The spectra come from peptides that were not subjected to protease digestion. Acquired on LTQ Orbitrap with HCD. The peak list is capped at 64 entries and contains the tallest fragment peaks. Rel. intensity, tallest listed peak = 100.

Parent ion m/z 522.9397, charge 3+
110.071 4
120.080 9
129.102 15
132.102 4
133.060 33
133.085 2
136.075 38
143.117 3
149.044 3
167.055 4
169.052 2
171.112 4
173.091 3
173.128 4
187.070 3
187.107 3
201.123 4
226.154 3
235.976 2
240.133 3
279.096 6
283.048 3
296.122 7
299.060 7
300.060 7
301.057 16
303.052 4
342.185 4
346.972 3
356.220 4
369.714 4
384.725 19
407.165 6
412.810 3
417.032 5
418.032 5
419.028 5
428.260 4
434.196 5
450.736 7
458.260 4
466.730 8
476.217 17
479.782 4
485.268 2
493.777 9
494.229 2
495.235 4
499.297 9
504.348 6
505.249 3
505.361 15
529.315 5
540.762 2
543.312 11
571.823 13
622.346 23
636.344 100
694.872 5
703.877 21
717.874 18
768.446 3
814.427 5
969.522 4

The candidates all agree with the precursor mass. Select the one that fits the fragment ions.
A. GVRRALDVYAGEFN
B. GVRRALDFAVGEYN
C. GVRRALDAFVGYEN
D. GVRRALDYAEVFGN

Choose B, GVRRALDFAVGEYN. The b and y ions that match come to 4 for A, 10 for B, 7 for C and 4 for D.

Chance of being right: 99%
Fragment assignments: {"imm(F)": 120.080, "a2": 129.102, "y1": 133.060, "imm(Y)": 136.075, "int AV-CO": 143.117, "int AV": 171.112, "int GE": 187.070, "y2-NH3": 279.096, "y2": 296.122, "b7++": 384.725, "b8++": 458.260, "b9-NH3++": 485.268, "b9++": 493.777, "b10++": 543.312, "b11++": 571.823, "b12++": 636.344, "b13++": 717.874, "b7": 768.446, "b9-NH3": 969.522}